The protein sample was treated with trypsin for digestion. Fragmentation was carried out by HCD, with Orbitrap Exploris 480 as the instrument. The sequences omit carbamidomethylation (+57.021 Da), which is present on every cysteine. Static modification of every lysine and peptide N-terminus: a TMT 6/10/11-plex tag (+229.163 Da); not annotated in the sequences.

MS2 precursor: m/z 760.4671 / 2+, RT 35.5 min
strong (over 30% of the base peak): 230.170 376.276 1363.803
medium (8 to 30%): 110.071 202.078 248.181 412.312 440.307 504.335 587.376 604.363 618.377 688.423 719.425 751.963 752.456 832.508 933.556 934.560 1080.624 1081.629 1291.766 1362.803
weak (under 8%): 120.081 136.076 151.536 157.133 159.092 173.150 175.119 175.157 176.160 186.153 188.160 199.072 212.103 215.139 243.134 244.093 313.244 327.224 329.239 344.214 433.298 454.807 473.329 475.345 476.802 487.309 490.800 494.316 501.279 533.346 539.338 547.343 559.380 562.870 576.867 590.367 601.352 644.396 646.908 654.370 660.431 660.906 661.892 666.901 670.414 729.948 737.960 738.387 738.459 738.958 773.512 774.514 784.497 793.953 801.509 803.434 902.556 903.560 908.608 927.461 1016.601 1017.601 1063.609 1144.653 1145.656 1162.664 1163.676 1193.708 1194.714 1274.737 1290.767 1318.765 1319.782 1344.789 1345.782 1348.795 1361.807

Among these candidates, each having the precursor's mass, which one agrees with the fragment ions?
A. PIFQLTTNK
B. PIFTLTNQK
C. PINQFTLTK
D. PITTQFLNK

Answer: B

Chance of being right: 0.99
What each peak is: 120.081 is immonium F; 230.170 is cleaved tag; 327.224 is b1; 376.276 is y1; 412.312 is a2; 440.307 is b2; 487.309 is y2-NH3; 504.335 is y2; 559.380 is a3; 587.376 is b3; 601.352 is y3-NH3; 618.377 is y3; 660.431 is a4; 670.414 is b4-H2O; 688.423 is b4; 719.425 is y4; 773.512 is a5; 801.509 is b5; 832.508 is y5; 902.556 is b6; 933.556 is y6; 1016.601 is b7; 1063.609 is y7-NH3; 1080.624 is y7; 1144.653 is b8; 1193.708 is y8